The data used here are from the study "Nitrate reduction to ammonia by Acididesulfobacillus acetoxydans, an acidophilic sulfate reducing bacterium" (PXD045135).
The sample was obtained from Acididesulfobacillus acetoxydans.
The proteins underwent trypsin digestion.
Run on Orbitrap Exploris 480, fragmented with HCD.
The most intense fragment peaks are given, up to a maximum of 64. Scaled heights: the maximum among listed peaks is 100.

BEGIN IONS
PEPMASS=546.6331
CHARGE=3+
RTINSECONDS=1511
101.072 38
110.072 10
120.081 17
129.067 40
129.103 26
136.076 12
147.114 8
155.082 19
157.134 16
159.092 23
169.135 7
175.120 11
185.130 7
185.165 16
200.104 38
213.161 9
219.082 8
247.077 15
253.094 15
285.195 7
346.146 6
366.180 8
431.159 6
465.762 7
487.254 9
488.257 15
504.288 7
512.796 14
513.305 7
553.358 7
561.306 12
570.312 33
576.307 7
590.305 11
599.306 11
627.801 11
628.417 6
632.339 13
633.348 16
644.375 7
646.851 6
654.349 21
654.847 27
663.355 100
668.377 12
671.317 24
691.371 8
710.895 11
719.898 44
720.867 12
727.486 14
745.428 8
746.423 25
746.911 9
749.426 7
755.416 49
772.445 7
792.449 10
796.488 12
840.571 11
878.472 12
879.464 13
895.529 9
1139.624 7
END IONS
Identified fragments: 147.114 [y(1)], 553.358 [y(4)], 796.488 [y(6)], 512.796 [y(8)^2+], 1139.624 [y(9)], 570.312 [y(9)^2+], 663.355 [y(10)^2+], 719.898 [y(11)^2+], 755.416 [y(12)^2+], 129.067 [b(2)], 200.104 [b(3)], 129.103 [y(1)-18], 504.288 [y(8)-17^2+], 561.306 [y(9)-18^2+], 654.349 [y(10)-18^2+], 654.847 [y(10)-17^2+], 710.895 [y(11)-18^2+], 101.072 [a(2)], 157.134 [int. AL-28], 185.130 [int. AL], 431.159 [int. WDE], 110.072 [immonium H], 159.092 [immonium W]
Match: GAALWDEVKDRLHK
Confidence: 99%
Mods: none
Elemental formula: C73H116N22O21
Theoretical neutral mass: 1636.8685 Da
Precursor error: +5.4 ppm
Matched intensity: 55%
Backbone bonds with an ion: 8 of 13
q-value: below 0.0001
From protein: Phosphate import ATP-binding protein PstB (DEACI_2457, A0A8S0W3K6)
Species: Acididesulfobacillus acetoxydans
Neutral mass: 1636.877 Da
Further peaks fit a co-eluting peptide: DHLVLLLNR [z=2] - 175.120 [y(1)], 253.094 [b(2)], 366.180 [b(3)], 628.417 [y(5)], 727.486 [y(6)], 840.571 [y(7)]